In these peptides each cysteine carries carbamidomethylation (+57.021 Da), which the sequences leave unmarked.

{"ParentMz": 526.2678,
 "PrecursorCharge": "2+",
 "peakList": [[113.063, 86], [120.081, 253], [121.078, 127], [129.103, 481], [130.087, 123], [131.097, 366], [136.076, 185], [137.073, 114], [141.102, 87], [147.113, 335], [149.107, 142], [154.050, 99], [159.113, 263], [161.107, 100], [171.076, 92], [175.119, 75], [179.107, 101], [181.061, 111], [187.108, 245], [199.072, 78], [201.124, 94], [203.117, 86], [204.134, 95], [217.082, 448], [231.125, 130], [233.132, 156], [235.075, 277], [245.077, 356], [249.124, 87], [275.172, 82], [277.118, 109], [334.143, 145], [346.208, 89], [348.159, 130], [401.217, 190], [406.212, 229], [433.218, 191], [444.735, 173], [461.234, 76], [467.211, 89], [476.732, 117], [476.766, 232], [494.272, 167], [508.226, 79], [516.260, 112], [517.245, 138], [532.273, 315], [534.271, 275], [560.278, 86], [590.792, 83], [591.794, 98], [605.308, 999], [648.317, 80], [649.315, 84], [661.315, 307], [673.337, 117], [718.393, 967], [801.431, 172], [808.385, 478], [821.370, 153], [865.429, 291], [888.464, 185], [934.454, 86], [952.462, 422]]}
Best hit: VSM[+15.9949]LAQCVK (very strong)
Mods: oxidation on M3
Precursor error: +0.8 ppm
Share of listed intensity explained: 49%
Measured neutral mass: 1050.521 Da
Order taken from the database: C7-V8
Identified fragments: 605.308 y5; 718.393 y6; 129.103 y1-H2O; 952.462 y8; 147.113 y1; 865.429 y7; 534.271 y4; 159.113 a2; 187.108 b2; 406.212 y3; 433.218 y7 2+; 401.217 y7-CH4SO 2+; 888.464 y8-CH4SO; 444.735 y8-CH4SO 2+; 801.431 y7-CH4SO; 494.272 precursor-CH4SO 2+; 334.143 b3; 348.159 int. SM[+15.9949]L; 130.087 y1-NH3; 476.732 y8 2+; 516.260 y4-H2O; 934.454 y8-H2O

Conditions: Sample species: Arabidopsis thaliana. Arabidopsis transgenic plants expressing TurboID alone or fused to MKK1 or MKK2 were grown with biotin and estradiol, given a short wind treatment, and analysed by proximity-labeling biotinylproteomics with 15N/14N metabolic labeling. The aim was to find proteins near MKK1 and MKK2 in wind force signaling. Sample conditions: material: aerial parts; treatment: wind 4 m/s for 5 min; genotype: MKK1-TurboID transgenic. Instrument of acquisition: Orbitrap Fusion Lumos.